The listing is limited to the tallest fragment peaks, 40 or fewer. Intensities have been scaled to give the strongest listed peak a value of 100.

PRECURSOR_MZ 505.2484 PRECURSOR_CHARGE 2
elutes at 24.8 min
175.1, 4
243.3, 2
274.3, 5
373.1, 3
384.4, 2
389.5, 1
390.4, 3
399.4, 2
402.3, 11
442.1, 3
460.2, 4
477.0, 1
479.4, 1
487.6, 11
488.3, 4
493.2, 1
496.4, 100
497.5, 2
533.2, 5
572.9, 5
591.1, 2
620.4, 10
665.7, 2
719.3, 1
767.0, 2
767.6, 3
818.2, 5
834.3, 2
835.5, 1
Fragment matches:
175.1	y1
274.3	y2
402.3	y3
533.2	y4
620.4	y5
767.6	y6
390.4	b3
373.1	b3-NH3
460.2	b4-NH3
818.2	b7-NH3
496.4	p-H2O(2+)
Possible sequences:
* QNFSMQVR (prob. 0.99)
PTMs: none
Calculated monoisotopic mass: 1008.4811 Da
Precursor mass error: +1.1 ppm
Bond coverage: 6 of 7
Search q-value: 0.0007
Neutral mass: 1008.482 Da
Stretches of unproven order: Q1-N2

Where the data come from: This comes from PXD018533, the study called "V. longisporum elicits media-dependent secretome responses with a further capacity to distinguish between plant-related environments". Sample species: Verticillium longisporum. Recorded for this sample: strain: Vl43; material: culture supernatant (exoproteome); medium: simulated xylem medium; time: 4 days in test medium after 4 days pre-culture. Digestion was done with trypsin. The measurements used LTQ Orbitrap Velos as the mass spectrometer and CID for fragmentation. Low-resolution MS/MS; allow 0.5 m/z on fragment masses.